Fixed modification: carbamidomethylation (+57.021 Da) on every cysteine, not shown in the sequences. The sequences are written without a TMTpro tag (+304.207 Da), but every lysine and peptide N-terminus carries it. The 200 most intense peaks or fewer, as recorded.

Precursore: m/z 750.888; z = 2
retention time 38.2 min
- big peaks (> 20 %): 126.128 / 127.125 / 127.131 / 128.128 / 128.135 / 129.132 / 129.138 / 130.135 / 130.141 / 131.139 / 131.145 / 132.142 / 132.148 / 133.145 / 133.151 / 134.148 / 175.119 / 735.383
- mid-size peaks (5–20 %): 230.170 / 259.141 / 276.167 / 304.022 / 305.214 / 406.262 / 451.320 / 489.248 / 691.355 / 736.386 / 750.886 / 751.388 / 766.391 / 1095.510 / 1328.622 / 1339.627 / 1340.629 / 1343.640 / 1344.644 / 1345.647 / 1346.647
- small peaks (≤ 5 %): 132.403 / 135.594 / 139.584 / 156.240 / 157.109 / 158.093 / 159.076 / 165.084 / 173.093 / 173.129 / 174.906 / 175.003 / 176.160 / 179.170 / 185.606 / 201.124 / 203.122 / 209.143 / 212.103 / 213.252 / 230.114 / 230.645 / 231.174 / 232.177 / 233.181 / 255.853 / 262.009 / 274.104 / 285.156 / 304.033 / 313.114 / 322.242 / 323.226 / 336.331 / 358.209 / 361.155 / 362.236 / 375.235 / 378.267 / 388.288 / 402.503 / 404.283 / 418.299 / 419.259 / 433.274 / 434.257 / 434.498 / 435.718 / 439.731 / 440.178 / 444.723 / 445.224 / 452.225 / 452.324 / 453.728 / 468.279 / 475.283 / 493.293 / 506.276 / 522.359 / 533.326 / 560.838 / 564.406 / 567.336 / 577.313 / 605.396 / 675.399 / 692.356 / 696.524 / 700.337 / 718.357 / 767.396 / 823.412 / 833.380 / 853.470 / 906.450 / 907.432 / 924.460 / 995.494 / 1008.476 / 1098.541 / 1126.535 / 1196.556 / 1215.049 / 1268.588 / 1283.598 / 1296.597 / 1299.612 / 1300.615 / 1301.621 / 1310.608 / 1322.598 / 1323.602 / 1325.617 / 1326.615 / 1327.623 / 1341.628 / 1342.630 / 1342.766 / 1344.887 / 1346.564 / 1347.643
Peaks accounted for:
126.128,reporter ion
127.125,reporter ion
127.131,reporter ion
128.128,reporter ion
128.135,reporter ion
129.132,reporter ion
129.138,reporter ion
130.135,reporter ion
130.141,reporter ion
131.139,reporter ion
131.145,reporter ion
132.142,reporter ion
132.148,reporter ion
133.145,reporter ion
133.151,reporter ion
134.148,reporter ion
157.109,y1-H2O
158.093,y1-NH3
175.119,y1
212.103,int GTA-H2O
230.114,int GTA
259.141,y2-NH3
274.104,int TGD
276.167,y2
305.214,tag ion
358.209,y3-NH3
361.155,int GTAM
375.235,y3
378.267,a1
406.262,b1
475.283,b2-H2O
489.248,y4-NH3
493.293,b2
506.276,y4
577.313,y5
718.357,y7-NH3
735.383,y7
736.386,y7 iso1
750.886,parent++
751.388,parent++ iso1
766.391,b5
767.396,b5 iso1
823.412,b6
833.380,y8-NH3
906.450,b7-H2O
907.432,y9
924.460,b7
995.494,b8
1008.476,y10
1095.510,y11
1098.541,a9
1126.535,b9
First choice: TSTGDGTAMVTR (prob. 0.99)
PTMs: only the fixed ones
Formula: C54[13C]7H106N16[15N]2O23S
Monoisotopic mass: 1499.7574 Da
Explained intensity: 82%
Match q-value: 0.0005
Protein: Succinate dehydrogenase [ubiquinone] flavoprotein subunit, mitochondrial (Sdha, Q920L2)
Location: 263-274

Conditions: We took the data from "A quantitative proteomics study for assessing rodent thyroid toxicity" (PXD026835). Sampled organism(s): Rattus norvegicus. Recorded for this sample: strain: Wistar (RjHan:WI), male; material: liver; fraction: 1. Protease: trypsin. The instrument in this experiment was Q Exactive HF; ions were fragmented by HCD.